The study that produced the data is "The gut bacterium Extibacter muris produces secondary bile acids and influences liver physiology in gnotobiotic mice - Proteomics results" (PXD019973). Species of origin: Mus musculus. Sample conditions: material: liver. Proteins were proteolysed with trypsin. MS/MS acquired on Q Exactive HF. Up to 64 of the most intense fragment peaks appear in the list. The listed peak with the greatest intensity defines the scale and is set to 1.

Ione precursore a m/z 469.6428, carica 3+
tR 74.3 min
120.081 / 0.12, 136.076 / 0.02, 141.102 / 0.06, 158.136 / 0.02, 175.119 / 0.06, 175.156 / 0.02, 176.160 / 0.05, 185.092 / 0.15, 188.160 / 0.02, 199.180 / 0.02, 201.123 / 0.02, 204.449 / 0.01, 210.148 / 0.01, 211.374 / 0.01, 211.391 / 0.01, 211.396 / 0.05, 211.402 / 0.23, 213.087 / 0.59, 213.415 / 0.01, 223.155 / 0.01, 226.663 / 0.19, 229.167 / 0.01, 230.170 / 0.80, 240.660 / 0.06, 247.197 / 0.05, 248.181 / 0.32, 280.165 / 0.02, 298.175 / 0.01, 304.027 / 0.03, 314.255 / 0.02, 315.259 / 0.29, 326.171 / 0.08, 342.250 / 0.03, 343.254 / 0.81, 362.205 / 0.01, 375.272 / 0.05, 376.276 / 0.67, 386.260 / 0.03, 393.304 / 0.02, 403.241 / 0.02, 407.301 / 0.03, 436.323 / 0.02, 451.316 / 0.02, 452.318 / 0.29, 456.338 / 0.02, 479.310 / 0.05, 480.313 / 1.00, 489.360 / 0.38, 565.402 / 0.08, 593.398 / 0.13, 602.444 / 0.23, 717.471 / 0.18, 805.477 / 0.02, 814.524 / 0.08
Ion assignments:
| m/z | ion |
|---|---|
| 376.276 | y1 |
| 489.360 | y2 |
| 602.444 | y3 |
| 717.471 | y4 |
| 814.524 | y5 |
| 343.254 | b1 |
| 480.313 | b2 |
| 240.660 | b2^2 |
| 593.398 | b3 |
| 805.477 | b5 |
| 403.241 | b5^2 |
| 315.259 | a1 |
| 452.318 | a2 |
| 565.402 | a3 |
| 185.092 | int PD-28 |
| 213.087 | int PD |
| 326.171 | int IPD |
| 230.170 | tag ion |
Match: [TMT6plex]-LHIPDIIK[TMT6plex]
Confidence: 0.99
PTMs: a TMT 6/10/11-plex tag on the N-terminus and a TMT 6/10/11-plex tag on K8
Calculated monoisotopic mass: 1405.9063 Da
Error: +0.2 ppm
Intensity explained: 78%
Bond coverage: 7 of 7
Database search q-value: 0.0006
Neutral mass: 1405.907 Da
Residues whose order the peaks leave open: none